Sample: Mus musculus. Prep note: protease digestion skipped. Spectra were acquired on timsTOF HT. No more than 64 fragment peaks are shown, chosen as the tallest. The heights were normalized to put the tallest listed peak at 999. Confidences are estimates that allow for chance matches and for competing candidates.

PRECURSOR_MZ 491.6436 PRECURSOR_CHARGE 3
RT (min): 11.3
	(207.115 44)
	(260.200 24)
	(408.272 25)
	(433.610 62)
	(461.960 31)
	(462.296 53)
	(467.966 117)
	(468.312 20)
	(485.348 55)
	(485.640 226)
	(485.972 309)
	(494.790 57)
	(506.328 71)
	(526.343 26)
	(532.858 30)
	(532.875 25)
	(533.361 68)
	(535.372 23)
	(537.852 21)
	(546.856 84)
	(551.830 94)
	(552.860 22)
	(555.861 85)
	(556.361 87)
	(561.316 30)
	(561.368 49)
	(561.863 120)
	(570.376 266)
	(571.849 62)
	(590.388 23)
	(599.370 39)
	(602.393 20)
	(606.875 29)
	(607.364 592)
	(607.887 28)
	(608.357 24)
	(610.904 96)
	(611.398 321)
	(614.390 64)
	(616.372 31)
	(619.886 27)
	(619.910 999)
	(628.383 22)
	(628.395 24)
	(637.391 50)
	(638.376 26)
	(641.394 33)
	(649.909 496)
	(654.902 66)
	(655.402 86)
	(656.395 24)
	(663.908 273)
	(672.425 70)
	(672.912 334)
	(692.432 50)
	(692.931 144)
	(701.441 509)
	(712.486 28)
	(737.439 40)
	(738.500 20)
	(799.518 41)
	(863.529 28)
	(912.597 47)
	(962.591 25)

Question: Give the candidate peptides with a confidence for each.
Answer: AYVARLSARPKIK - 99%

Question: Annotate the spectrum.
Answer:
- y2, 260.200
- y4, 485.348
- y6, 712.486
- y7, 799.518
- y8, 912.597
- y10++, 570.376
- y11++, 619.910
- y12++, 701.441
- y12+++, 467.966
- b5, 561.316
- b9++, 494.790
- b11++, 607.364
- b12++, 663.908
- y9-NH3++, 526.343
- y10-H2O++, 561.368
- y10-NH3++, 561.863
- y11-H2O++, 610.904
- y11-NH3++, 611.398
- y12-H2O++, 692.432
- y12-NH3++, 692.931
- b6-H2O, 656.395
- b12-H2O++, 654.902
- a2, 207.115
- prec-H2O+++, 485.640
- prec-NH3+++, 485.972
- b12-H2O++ M+1, 655.402